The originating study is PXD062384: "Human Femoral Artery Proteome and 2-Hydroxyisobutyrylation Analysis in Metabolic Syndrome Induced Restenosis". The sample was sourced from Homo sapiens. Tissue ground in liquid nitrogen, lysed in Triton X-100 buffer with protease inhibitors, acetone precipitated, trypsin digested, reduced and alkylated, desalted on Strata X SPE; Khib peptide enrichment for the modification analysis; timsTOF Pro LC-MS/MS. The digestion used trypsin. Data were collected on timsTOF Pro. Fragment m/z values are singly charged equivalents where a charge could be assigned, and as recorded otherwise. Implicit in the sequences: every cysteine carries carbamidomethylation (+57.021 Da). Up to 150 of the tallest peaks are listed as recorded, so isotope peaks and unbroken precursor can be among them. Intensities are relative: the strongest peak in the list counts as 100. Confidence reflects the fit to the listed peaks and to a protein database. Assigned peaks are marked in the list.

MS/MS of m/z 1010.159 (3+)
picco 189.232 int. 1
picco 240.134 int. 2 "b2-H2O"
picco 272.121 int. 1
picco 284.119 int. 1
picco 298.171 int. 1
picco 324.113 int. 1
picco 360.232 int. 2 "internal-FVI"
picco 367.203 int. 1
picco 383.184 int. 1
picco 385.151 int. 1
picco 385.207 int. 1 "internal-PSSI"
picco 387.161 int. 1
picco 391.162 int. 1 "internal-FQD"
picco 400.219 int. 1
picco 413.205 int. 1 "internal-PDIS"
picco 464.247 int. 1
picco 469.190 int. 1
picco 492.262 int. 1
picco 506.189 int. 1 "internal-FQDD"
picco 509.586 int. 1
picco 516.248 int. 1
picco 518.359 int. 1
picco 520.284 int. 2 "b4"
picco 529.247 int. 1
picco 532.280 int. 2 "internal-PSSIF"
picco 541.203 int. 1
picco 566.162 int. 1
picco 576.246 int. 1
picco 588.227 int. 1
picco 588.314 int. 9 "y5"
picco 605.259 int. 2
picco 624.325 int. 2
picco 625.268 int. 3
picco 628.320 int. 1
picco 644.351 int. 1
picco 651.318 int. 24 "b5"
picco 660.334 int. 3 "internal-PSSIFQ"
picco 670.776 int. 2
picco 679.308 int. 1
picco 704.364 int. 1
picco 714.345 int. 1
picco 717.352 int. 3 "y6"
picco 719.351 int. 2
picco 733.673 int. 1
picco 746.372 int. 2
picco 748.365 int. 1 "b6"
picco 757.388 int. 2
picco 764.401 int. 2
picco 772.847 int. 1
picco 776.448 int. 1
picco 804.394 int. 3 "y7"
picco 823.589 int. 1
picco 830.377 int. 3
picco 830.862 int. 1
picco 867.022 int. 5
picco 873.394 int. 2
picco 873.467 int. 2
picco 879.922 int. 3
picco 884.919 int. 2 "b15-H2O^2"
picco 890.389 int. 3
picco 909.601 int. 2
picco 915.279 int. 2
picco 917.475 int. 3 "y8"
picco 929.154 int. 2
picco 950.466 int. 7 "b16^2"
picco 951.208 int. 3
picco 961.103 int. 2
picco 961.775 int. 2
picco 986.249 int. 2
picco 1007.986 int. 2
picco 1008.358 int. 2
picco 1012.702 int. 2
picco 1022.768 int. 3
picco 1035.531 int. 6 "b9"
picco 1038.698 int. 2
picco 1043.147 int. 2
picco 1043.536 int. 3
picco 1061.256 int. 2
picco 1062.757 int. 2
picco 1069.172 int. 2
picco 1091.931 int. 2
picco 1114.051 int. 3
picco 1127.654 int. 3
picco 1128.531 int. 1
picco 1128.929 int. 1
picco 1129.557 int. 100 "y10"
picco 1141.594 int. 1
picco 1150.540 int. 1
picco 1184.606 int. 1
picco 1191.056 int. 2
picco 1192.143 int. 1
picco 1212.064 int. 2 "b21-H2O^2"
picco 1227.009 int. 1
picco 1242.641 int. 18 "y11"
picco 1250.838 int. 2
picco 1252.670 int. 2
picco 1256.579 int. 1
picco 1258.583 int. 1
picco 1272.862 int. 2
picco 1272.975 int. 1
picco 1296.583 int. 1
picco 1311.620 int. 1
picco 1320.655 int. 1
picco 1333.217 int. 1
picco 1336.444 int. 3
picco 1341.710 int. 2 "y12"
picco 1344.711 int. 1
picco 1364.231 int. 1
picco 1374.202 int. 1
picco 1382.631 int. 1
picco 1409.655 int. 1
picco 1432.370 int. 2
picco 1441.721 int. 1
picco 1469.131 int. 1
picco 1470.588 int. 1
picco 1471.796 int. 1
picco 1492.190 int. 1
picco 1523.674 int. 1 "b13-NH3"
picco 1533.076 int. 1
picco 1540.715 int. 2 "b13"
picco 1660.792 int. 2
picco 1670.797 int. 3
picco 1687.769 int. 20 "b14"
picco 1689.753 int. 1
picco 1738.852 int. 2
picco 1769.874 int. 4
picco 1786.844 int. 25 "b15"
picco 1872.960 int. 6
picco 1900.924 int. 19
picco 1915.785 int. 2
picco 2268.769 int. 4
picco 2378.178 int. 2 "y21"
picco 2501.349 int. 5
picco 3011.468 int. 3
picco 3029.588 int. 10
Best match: KEVYMPSSIFQDDFVIPDISEPGTWK
Confidence: good
Also possible: n/a
Mods: none
Formula: C140H206N30O43S
Matched intensity: 54%
Bonds covered: 12 of 25
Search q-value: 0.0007
Stretches of unproven order: K1-Y4, S7-I9, F10-D13, P17-D18, P22-K26